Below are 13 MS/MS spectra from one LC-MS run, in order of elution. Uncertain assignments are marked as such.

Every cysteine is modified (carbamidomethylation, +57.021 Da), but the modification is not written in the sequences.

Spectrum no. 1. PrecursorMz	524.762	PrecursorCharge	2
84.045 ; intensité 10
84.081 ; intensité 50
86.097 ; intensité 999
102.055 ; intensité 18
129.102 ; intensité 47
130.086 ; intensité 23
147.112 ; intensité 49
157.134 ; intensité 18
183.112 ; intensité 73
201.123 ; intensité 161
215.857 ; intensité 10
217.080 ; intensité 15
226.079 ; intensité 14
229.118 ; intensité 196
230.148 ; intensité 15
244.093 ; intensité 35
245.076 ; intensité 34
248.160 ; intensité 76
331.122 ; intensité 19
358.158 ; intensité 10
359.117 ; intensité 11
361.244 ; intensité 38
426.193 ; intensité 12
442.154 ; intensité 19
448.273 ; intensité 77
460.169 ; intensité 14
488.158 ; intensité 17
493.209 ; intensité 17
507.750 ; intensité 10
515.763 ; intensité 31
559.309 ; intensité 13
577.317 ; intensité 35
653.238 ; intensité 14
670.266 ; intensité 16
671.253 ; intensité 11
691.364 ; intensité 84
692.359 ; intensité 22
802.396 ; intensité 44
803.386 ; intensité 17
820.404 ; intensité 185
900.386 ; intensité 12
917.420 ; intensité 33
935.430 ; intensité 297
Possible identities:
#1 IDENESLTK [99%]
Molecular formula: C43H73N11O19 | From protein: Glycosyltransferase (BATR1942_14760, A0ABM5M178) | Location: 243-251 | Measured neutral mass: 1047.509 Da | Order taken from the database: none
Identified fragments: 84.05 is imm(E-18), 84.08 is imm(K-17), 86.10 is imm(L/I), 102.06 is imm(E), 129.10 is y1-18, 130.09 is y1-17, 147.11 is y1, 201.12 is a2, 217.08 is ES internal, 229.12 is b2, 230.15 is y2-18, 244.09 is EN internal, 245.08 is DE internal, 248.16 is y2, 331.12 is NES internal, 358.16 is b3, 359.12 is DEN internal, 361.24 is y3, 448.27 is y4, 460.17 is ENES internal, 488.16 is DENE internal, 559.31 is y5-18, 577.32 is y5, 670.27 is b6-18, 671.25 is b6-17, 691.36 is y6, 802.40 is y7-18, 820.40 is y7, 917.42 is y8-18, 935.43 is y8

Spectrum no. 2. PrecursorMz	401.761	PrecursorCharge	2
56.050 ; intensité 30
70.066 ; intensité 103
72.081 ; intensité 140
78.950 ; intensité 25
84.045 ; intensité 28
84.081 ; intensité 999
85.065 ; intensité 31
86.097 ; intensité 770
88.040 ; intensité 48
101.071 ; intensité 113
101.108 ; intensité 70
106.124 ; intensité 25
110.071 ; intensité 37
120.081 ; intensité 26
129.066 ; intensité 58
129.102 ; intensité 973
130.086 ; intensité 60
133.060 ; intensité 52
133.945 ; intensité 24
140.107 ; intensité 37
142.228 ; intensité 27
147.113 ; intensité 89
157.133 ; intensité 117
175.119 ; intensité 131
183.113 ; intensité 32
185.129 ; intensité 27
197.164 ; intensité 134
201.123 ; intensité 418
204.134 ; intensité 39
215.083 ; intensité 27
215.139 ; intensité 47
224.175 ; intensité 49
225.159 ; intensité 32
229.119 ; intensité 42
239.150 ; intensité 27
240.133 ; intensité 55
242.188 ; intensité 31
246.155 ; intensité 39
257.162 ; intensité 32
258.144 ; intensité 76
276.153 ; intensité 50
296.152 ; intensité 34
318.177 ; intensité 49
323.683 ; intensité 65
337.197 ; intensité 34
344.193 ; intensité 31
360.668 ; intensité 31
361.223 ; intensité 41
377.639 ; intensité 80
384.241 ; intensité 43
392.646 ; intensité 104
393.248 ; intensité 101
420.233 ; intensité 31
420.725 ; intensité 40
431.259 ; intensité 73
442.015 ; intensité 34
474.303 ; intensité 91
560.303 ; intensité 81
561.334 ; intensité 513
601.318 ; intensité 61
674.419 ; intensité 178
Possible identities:
#1 KLSLSVR [99%]
Molecular formula: C35H67N11O10 | From protein: Carbohydrate ABC transporter (ATP-binding protein) (BATR1942_13625, A0ABN3ZH58) | Location: 275-281 | Measured neutral mass: 801.507 Da | Order taken from the database: S5-V6
Identified fragments: 72.08 is imm(V), 84.08 is imm(K-17), 86.10 is imm(L/I), 101.11 is a1, 175.12 is y1, 224.18 is b2-18, 225.16 is b2-17, 242.19 is b2, 257.16 is y2-17, 344.19 is y3-17, 361.22 is y3, 393.25 is prec-17^2+, 474.30 is y4, 561.33 is y5, 674.42 is y6

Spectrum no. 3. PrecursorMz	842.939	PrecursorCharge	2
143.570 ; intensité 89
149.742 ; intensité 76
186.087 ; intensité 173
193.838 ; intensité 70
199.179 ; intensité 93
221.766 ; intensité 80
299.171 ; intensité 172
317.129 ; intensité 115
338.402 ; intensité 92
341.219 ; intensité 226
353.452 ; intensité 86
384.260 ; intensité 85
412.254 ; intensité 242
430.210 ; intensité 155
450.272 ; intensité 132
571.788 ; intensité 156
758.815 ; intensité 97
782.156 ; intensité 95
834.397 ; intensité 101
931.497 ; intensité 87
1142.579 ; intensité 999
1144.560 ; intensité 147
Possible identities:
#1 ILNAMPDNQNVKAEK [60%]
Measured neutral mass: 1683.863 Da
Identified fragments: 186.09 is NA internal, 199.18 is a2, 299.17 is LNA internal, 317.13 is NAM internal, 341.22 is b3, 384.26 is a4, 412.25 is b4, 430.21 is LNAM internal, 571.79 is y10^2+, 1142.58 is y10

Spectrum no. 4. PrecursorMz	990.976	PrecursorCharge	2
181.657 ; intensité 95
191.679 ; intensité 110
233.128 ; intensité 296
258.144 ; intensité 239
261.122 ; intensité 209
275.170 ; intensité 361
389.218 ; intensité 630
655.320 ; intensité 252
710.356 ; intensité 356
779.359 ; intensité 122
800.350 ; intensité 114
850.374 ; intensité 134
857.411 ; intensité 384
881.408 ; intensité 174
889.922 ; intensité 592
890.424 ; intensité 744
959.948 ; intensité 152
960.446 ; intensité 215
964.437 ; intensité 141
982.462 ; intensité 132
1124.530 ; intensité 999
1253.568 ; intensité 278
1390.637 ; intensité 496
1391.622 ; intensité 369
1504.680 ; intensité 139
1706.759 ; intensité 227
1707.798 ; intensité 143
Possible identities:
#1 TTPYKHEPFTNFQDQK [90%]
Molecular formula: C90H129N23O28 | From protein: 1-pyrroline-5-carboxylate dehydrogenase (rocA, A0ABM5M4L2) | Location: 2-17 | Measured neutral mass: 1979.937 Da | Order taken from the database: P3-K5, P8-T10, N11-D14, Q15-K16
Identified fragments: 233.13 is PY-28 internal, 258.14 is y2-17, 261.12 is PY internal, 275.17 is y2, 389.22 is PYK internal, 710.36 is b6-18, 779.36 is y6, 857.41 is b7, 881.41 is y14-17^2+, 889.92 is y14^2+, 890.42 is y14^2+ isotope, 982.46 is prec-17^2+, 1124.53 is y9, 1253.57 is y10, 1390.64 is y11, 1706.76 is b14

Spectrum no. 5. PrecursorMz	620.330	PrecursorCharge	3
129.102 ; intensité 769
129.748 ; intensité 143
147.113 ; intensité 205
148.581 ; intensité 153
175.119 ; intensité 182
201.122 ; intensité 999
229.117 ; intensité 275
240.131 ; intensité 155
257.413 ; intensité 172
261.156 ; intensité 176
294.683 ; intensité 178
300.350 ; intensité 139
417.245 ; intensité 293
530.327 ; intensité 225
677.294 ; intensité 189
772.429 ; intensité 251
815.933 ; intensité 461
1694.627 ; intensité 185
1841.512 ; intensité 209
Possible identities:
#1 DLSEKEQKEEILGVNK [90%]
Molecular formula: C79H135N21O30 | From protein: Polysaccharide deacetylase (BATR1942_05085, A0ABN3ZCL5) | Location: 155-170 | Measured neutral mass: 1857.968 Da | Order taken from the database: D1-L2, E4-I11, G13-V14
Identified fragments: 129.10 is y1-18, 147.11 is y1, 201.12 is a2, 229.12 is b2, 261.16 is y2, 417.25 is y4, 530.33 is y5, 772.43 is y13^2+, 815.93 is y14^2+

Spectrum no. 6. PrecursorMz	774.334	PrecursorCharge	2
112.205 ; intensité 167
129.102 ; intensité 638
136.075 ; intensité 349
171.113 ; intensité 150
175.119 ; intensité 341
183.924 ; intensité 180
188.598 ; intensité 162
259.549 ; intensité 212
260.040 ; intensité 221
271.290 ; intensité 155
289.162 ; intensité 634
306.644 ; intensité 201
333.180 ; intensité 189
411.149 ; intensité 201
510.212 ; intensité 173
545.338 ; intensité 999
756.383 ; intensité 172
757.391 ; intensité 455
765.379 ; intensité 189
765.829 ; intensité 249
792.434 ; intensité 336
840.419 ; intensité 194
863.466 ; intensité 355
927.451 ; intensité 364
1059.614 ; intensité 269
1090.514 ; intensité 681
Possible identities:
#1 YDDCMAFLKDNR [90%]
Molecular formula: C65H98N18O22S2 | From protein: Cytochrome P450 of bacillaene metabolism (BATR1942_06420, A0ABN3ZBQ5) | Location: 50-61 | Measured neutral mass: 1546.653 Da | Order taken from the database: Y1-M5, F7-D10
Identified fragments: 136.08 is imm(Y), 175.12 is y1, 289.16 is y2, 765.83 is prec-17^2+, 792.43 is y6, 863.47 is y7

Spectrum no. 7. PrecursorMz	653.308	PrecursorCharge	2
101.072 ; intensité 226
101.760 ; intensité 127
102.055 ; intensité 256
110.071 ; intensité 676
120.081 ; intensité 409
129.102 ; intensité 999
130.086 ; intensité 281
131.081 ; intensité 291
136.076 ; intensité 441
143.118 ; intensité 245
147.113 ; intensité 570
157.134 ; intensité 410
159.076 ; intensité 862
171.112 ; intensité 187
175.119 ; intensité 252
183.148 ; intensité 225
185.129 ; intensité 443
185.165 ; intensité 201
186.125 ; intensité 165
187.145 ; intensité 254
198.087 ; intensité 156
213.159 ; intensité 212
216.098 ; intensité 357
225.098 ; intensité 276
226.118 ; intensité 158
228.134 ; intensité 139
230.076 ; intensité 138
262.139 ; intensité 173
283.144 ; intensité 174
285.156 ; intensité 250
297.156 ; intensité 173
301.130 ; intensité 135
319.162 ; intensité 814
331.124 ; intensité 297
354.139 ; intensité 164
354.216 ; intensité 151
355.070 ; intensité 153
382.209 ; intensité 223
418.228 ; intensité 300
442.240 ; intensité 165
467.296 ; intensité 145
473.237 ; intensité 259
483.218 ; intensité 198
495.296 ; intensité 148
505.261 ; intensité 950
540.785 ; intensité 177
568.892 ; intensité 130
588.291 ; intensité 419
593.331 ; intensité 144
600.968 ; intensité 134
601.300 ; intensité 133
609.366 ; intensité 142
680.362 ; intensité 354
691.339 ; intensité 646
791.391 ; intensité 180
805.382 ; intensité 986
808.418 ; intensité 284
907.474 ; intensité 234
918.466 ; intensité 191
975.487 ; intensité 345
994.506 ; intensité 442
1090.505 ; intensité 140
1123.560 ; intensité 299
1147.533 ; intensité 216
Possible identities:
#1 TGGDGLNWSVGDK [99%]
Molecular formula: C55H84N16O21 | From protein: ATP-dependent DNA helicase (BATR1942_00835, A0ABM5LTI3) | Location: 681-693 | Measured neutral mass: 1304.601 Da | Order taken from the database: T1-G2
Identified fragments: 129.10 is y1-18, 130.09 is y1-17, 131.08 is a2, 143.12 is GL-28 internal, 147.11 is y1, 159.08 is b2, 171.11 is GL internal, 198.09 is b3-18, 216.10 is b3, 228.13 is LN internal, 230.08 is GGD internal, 262.14 is y2, 285.16 is GLN internal, 301.13 is NW internal, 319.16 is y3, 331.12 is b4, 418.23 is y4, 483.22 is b6-18, 505.26 is y5, 691.34 is y6, 805.38 is y7, 918.47 is y8, 975.49 is y9, 1090.51 is y10, 1147.53 is y11

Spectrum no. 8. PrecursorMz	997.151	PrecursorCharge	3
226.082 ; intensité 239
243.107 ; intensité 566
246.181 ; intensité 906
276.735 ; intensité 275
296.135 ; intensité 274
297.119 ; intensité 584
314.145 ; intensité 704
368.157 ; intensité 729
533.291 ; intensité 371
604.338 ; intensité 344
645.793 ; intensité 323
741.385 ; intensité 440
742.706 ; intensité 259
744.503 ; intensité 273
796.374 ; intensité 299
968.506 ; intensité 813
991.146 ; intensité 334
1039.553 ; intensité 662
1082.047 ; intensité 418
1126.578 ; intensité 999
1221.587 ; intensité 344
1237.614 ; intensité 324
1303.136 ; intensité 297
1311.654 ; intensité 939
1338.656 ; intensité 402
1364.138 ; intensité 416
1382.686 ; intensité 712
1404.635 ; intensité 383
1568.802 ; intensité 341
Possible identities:
#1 QNAAAQQDSGHISLWAGQSAGGLHAATDVK [90%]
Molecular formula: C126H197N41O44 | From protein: Probable nitronate monooxygenase (BATR1942_13470, A0ABN3ZDC5) | Location: 305-334 | Measured neutral mass: 2988.431 Da | Order taken from the database: Q1-N2, A5-D8, S9-L14, G17-Q18, G21-L23, A26-D28, V29-K30
Identified fragments: 226.08 is b2-17, 243.11 is b2, 246.18 is y2, 296.14 is b3-18, 297.12 is b3-17, 314.15 is b3, 368.16 is b4-17, 533.29 is y5, 604.34 is y6, 645.79 is b13-18^2+, 741.39 is y7, 968.51 is y10, 991.15 is prec-18^3+, 1039.55 is y11, 1082.05 is y22^2+, 1126.58 is y12, 1237.61 is y13-17, 1303.14 is y26^2+, 1311.65 is y14, 1338.66 is y27^2+, 1364.14 is b28-17^2+, 1382.69 is y15, 1404.64 is b14-17, 1568.80 is y16

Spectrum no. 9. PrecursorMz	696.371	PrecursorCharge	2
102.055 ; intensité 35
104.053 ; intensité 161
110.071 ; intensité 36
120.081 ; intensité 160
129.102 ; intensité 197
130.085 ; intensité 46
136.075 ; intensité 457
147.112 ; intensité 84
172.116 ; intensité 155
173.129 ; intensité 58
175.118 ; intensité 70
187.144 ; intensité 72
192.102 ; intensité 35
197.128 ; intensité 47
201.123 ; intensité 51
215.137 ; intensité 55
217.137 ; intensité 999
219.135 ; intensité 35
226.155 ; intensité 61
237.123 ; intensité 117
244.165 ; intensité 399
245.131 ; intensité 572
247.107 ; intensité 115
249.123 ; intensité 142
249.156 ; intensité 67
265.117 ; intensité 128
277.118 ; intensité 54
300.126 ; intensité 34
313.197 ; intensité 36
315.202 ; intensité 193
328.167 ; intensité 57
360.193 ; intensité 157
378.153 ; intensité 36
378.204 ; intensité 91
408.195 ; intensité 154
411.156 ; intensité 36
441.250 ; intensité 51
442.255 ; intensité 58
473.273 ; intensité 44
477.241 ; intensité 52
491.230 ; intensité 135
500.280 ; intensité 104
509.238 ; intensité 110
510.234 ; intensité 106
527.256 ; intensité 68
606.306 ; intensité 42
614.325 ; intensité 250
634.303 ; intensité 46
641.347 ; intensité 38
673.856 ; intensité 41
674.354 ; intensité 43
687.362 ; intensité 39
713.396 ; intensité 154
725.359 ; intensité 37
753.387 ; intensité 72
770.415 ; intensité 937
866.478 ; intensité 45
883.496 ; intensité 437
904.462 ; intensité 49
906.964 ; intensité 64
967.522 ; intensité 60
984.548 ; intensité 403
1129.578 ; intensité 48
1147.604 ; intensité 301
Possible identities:
#1 MLYTLGVNGQAPK [99%]
Molecular formula: C62H102N16O18S | From protein: Amino acid permease (BATR1942_19635, A0ABN3ZLS8) | Location: 307-319 | Measured neutral mass: 1390.727 Da | Order taken from the database: M1-L2, G9-Q10
Identified fragments: 104.05 is imm(M), 129.10 is y1-18, 130.09 is y1-17, 136.08 is imm(Y), 147.11 is y1, 187.14 is TL-28 internal, 197.13 is TL-18 internal, 215.14 is TL internal, 217.14 is a2, 226.16 is y2-18, 237.12 is YT-28 internal, 244.17 is y2, 245.13 is b2, 247.11 is YT-18 internal, 265.12 is YT internal, 315.20 is y3, 360.19 is LYT-18 internal, 378.20 is LYT internal, 408.20 is b3, 442.26 is y9^2+, 491.23 is b4-18, 500.28 is y5, 509.24 is b4, 614.33 is y6, 687.36 is prec-18^2+, 713.40 is y7, 753.39 is y8-17, 770.42 is y8, 866.48 is y9-17, 883.50 is y9, 967.52 is y10-17, 984.55 is y10, 1147.60 is y11

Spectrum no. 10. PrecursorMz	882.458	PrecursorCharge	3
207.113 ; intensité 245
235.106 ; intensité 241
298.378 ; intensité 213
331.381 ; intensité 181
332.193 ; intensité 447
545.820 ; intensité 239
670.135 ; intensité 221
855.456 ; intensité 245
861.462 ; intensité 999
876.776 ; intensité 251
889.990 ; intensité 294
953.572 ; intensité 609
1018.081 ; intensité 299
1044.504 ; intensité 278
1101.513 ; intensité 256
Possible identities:
#1 SFM(ox)DDKKPVFAICHGPQLLINAK [60%]
Measured neutral mass: 2644.352 Da
Identified fragments: 207.11 is a2, 235.11 is b2, 332.19 is y3, 545.82 is y10^2+, 876.78 is prec-17^3+, 953.57 is y9, 1044.50 is b18^2+

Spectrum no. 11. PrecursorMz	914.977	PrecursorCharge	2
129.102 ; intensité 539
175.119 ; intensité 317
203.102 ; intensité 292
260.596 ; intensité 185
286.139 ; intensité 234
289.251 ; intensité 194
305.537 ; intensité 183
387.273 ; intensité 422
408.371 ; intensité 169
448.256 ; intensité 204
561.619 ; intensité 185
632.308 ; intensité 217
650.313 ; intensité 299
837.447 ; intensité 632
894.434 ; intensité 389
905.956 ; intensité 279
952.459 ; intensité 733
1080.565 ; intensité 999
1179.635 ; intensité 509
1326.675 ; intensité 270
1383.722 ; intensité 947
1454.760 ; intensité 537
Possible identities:
#1 TTTAAGFVKDTAYDVIR [99%]
Molecular formula: C81H129N21O27 | From protein: Glycerophosphoryl diester phosphodiesterase (BATR1942_10395, A0ABM5LYK2) | Location: 56-72 | Measured neutral mass: 1827.939 Da | Order taken from the database: T3-A4, G6-F7, K9-D10, T11-D14, V15-I16
Identified fragments: 175.12 is y1, 203.10 is b2, 286.14 is b3-18, 387.27 is y3, 632.31 is b7-18, 650.31 is b7, 837.45 is y7, 1080.57 is y9, 1179.64 is y10, 1383.72 is y12, 1454.76 is y13

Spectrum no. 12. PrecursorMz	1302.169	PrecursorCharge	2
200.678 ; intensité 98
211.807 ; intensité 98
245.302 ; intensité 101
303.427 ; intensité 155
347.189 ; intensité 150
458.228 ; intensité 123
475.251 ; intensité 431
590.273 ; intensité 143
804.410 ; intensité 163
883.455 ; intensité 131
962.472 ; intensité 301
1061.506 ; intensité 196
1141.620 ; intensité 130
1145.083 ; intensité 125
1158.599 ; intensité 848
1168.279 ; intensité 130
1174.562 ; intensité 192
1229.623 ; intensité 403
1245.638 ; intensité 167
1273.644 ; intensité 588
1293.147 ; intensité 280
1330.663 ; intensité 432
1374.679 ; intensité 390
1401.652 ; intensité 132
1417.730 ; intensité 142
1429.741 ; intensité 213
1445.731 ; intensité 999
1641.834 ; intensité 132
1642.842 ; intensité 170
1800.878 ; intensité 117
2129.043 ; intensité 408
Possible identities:
#1 ISDVMTREELVTAPVGTTLDQAEK [90%]
Molecular formula: C110H187N29O41S | From protein: Inosine-5'-monophosphate dehydrogenase (guaB, A0ABM5M3C1) | Location: 153-176 | Measured neutral mass: 2602.323 Da | Order taken from the database: S2-R7, P14-V15, G16-T17, T18-L19, A22-K24
Identified fragments: 347.19 is y3, 458.23 is y4-17, 475.25 is y4, 590.27 is y5, 804.41 is y7, 962.47 is y9, 1061.51 is b9, 1158.60 is y11, 1174.56 is b10, 1229.62 is y12, 1245.64 is y23^2+, 1273.64 is b11, 1293.15 is prec-18^2+, 1330.66 is y13, 1374.68 is b12, 1417.73 is a13, 1429.74 is y14, 1445.73 is b13, 1641.83 is b15, 1642.84 is b15 isotope, 1800.88 is y17, 2129.04 is b20

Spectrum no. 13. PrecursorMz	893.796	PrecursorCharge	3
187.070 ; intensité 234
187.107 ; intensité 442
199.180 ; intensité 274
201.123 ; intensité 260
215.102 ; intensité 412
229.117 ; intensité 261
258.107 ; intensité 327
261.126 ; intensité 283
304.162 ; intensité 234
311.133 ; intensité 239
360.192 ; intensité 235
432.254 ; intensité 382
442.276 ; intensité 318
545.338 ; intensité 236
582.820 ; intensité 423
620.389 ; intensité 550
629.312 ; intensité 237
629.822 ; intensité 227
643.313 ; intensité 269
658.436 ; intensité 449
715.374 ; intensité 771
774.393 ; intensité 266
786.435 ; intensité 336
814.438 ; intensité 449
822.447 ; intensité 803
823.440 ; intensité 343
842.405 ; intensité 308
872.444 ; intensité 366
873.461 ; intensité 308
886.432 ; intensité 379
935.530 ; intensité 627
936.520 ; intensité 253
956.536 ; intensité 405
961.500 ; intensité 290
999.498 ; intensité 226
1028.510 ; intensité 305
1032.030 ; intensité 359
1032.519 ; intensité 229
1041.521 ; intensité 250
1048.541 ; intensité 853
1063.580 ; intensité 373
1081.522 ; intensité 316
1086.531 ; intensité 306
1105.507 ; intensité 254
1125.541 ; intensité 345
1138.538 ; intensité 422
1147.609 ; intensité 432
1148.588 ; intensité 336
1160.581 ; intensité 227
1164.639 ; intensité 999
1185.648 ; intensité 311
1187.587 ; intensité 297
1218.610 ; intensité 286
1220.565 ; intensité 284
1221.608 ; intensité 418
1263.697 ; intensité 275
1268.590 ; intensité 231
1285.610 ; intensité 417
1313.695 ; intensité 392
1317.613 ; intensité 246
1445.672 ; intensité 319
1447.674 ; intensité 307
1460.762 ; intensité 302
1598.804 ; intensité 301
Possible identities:
#1 IM(ox)VAGHLDEVGFMVTQISDKGFLR [90%]
Molecular formula: C119H191N31O35S2 | From protein: YsdC (BATR1942_12190, A0ABN3ZCD1) | Location: 63-86 | Measured neutral mass: 2678.366 Da | Order taken from the database: I1-M2, A4-V10, S18-D19, K20-R24
Identified fragments: 261.13 is b2, 304.16 is VGF internal, 360.19 is b3, 582.82 is y10^2+, 620.39 is y5, 643.31 is b12^2+, 822.45 is y7, 935.53 is y8, 1063.58 is y9, 1081.52 is b10, 1138.54 is b11, 1147.61 is y10-17, 1160.58 is y21^2+, 1164.64 is y10, 1187.59 is b22-18^2+, 1263.70 is y11, 1285.61 is b12, 1598.80 is y14

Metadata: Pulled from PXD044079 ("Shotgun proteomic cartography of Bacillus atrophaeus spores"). organism=Bacillus atrophaeus ATCC 9372. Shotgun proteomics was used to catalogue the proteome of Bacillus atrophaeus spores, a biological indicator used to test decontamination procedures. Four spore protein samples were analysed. Recorded for this sample: strain: ATCC 9372; material: spores; extract: SDS-PAGE single band, trypsin digest. Digestion: trypsin. MS/MS acquired on Q Exactive HF.